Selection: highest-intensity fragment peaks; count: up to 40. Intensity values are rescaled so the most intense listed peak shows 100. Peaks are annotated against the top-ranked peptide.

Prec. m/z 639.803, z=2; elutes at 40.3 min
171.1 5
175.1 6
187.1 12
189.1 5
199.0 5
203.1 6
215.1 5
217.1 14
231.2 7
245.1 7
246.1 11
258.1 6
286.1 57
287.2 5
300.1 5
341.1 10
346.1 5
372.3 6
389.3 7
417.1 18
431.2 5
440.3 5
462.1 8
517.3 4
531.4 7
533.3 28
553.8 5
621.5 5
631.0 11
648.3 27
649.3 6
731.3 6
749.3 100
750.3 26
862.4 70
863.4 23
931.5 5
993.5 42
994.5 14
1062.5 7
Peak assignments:
175.1,y_1 +R
246.1,y_2 +A
462.1,y_4 +SE
533.3,y_5 +A
648.3,y_6 +D
749.3,y_7 +T
862.4,y_8 +I
993.5,y_9 +M
187.1,b_2 +AD
286.1,b_3 +V
417.1,b_4 +M
731.3,y_7-H2O
258.1,a_3
389.3,a_4
631.0,precursor-H2O^2
649.3,y_6+i
750.3,y_7+i
863.4,y_8+i
994.5,y_9+i
Proposed peptide: ADVMITDASEAR
Match confidence: 0.99
Runners-up: nothing close
Mods: none
Calculated monoisotopic mass: 1277.5922 Da
Cleavages seen: 9 of 11
Order not fixed by the main ion series: A1-D2, S9-E10

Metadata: The digesting enzyme was trypsin. The peptide ions were fragmented by HCD; the mass spectrometer was Orbitrap Fusion. Fragment masses are of low resolution, good to about 0.5 m/z.